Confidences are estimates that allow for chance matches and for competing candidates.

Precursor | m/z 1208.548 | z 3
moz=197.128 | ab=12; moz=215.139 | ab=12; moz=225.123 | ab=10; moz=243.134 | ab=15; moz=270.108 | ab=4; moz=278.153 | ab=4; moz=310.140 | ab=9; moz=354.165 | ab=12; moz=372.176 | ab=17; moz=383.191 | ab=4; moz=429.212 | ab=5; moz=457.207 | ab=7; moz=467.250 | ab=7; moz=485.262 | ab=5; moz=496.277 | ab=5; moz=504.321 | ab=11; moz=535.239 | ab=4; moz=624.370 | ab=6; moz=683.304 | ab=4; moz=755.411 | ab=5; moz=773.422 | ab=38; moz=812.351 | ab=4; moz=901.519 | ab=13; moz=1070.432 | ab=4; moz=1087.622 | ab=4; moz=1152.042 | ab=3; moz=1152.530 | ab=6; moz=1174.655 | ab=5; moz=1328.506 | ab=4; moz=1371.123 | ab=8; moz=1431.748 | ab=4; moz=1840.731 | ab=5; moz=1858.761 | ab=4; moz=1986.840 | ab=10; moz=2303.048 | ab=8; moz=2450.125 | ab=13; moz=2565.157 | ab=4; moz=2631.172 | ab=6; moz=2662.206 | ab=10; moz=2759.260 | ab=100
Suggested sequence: EIELYGC[Carbamidomethyl]PPDFPEEEEEEEQSSVKPGDLIMK
Chance of being right: 0.99
Modifications: carbamidomethylation on C7
Bonds covered: 15 of 30
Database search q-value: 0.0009
Residues the ladder does not order: E1-I2, Y5-C7, P12-E18, E19-Q20, S22-V23, P25-D27, M30-K31
Peak identities:
2759.260 y24
773.422 y7
372.176 b3
243.134 b2
2450.125 y21
901.519 y8
354.165 b3-H2O
215.139 a2
504.321 y4
225.123 b2-H2O
2662.206 y23
310.140 int(PPD)
2303.048 y20
1371.123 y24-H2O 2+
457.207 int(PPDF)
467.250 b4-H2O
496.277 int(PGDLI)
485.262 b4
755.411 y7-H2O
1174.655 y11
2565.157 y22
278.153 y2
1431.748 y13
1087.622 y10
270.108 int(PGD)
383.191 int(PGDL)
683.304 int(PPDFPE)
1152.042 y20 2+

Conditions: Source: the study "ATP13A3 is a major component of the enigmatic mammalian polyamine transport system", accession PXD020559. The sample analysed here came from Cricetulus griseus. Recorded for this sample: strain: CHO cells; material: cells; extract: membrane fraction. The protein sample was treated with trypsin for digestion. For these measurements the instrument was Q Exactive HF. Fragment peaks have been charge-reduced to 1+ wherever their charge could be determined.